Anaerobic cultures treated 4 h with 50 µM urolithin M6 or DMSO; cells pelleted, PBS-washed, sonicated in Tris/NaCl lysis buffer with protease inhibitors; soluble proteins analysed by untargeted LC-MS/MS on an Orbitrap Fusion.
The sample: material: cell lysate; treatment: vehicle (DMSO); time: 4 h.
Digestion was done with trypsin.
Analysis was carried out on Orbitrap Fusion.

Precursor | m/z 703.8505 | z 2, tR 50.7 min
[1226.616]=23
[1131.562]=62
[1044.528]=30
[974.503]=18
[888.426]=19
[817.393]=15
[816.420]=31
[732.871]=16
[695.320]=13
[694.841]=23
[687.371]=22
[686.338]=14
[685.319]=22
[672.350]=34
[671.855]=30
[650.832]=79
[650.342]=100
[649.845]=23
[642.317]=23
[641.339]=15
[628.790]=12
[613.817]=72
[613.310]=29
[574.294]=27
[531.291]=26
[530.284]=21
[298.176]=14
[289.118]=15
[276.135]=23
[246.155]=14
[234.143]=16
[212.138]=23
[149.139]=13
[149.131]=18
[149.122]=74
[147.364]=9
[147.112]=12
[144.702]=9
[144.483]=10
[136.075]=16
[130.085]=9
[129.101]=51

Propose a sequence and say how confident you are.
M(ox)KSDIEIAQEAR (confidence 0.99)

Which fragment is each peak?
[(246.155, "y2"), (574.294, "y5"), (687.371, "y6"), (816.420, "y7"), (1044.528, "y9"), (1131.562, "y10"), (276.135, "b2"), (212.138, "b2-CH4SO"), (694.841, "prec-H2O++")]

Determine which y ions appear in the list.
y2, y5, y6, y7, y9 and y10.

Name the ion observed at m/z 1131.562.
It is y10 at m/z 1131.562: the last 10 residues (SDIEIAQEAR), charge 1+.

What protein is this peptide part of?
Formate--tetrahydrofolate ligase (fhs, C0D989, [Clostridium] asparagiforme), residues 1 to 12.

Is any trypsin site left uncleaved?
1, located after K2.